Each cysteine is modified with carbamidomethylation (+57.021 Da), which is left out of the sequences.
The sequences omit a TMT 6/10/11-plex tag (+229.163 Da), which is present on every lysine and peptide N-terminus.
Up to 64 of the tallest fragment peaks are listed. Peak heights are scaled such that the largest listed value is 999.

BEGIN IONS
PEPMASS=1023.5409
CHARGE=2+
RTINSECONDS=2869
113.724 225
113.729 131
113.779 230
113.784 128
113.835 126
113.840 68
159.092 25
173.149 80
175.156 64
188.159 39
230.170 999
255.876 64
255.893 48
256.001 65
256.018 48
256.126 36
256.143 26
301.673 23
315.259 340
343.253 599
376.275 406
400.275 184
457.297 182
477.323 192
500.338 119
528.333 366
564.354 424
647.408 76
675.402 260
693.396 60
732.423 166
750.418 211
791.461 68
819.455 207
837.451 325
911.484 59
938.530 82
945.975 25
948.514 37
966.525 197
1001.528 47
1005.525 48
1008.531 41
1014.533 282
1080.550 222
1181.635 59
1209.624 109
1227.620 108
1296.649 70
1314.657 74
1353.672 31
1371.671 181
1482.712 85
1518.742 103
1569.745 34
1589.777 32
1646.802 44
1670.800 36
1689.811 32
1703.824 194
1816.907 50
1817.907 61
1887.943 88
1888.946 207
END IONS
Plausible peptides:
* IGGAFGSFGWSGESTK (prob. 99%)
Mods: only the fixed ones
Elemental formula: C88[13C]8H142N20[15N]2O27
Calculated mass: 2045.0624 Da
Precursor mass error: +2.4 ppm
Bonds covered: 14 of 15
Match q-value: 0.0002
Source protein: FprA family A-type flavoprotein (DQK91_13865, A0A6P1ZEH7)
Taxon: Oceanidesulfovibrio marinus
Observed mass: 2045.067 Da
Order taken from the database: G9-W10
Annotation:
ion	m/z
W immonium	159.092
intact tag	230.170
a1	315.259
b1	343.253
y1	376.275
b2	400.275
b3	457.297
y2	477.323
a4	500.338
b4	528.333
y3	564.354
a5	647.408
b5	675.402
y4	693.396
b6	732.423
y5	750.418
a7	791.461
b7	819.455
y6	837.451
a8	938.530
b8-H2O	948.514
b8	966.525
b9-H2O	1005.525
precursor-H2O^2	1014.533
y8	1080.550
a10	1181.635
b10	1209.624
y9	1227.620
b11	1296.649
y10	1314.657
b12	1353.672
y11	1371.671
b13	1482.712
y12	1518.742
b14	1569.745
y13	1589.777
y14	1646.802
b15	1670.800
y15	1703.824

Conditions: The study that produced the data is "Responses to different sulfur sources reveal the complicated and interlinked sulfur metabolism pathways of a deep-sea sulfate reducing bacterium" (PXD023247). Species of origin: Oceanidesulfovibrio marinus. Conditions of this sample: run type: fraction series; strain: CS1; material: cells. Protein digestion was performed with trypsin. Acquisition details: instrument Q Exactive Plus, fragmentation HCD.